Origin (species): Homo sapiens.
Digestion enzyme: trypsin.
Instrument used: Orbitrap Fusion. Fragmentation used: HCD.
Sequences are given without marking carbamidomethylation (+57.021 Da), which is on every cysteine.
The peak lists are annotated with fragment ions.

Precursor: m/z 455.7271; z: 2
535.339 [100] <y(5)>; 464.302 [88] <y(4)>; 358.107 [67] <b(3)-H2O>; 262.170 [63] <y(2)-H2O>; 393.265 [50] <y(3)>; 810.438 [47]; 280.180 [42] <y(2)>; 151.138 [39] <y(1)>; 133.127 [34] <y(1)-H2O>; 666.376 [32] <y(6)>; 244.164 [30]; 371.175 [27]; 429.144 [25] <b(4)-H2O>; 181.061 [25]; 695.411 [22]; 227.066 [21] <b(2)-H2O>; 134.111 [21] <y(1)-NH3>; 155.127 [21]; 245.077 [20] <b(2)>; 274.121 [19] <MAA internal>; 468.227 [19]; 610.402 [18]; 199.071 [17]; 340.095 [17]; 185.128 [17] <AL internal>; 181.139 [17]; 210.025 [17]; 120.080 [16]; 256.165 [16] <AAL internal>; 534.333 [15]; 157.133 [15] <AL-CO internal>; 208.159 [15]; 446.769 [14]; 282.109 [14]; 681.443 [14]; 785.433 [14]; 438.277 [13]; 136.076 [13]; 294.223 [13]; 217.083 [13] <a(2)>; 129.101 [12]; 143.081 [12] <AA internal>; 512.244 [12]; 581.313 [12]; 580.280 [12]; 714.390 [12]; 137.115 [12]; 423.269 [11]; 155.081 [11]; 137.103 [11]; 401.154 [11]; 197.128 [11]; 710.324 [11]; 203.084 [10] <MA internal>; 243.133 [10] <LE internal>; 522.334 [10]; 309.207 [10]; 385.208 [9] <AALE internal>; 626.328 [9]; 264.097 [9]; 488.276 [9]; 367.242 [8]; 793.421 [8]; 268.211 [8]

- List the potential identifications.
  EDMAALEK[Label:2H(4)] [confident]

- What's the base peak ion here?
  The peak at m/z 535.339 comes from y(5), that is, the last 5 residues (AALEK), charge 1+.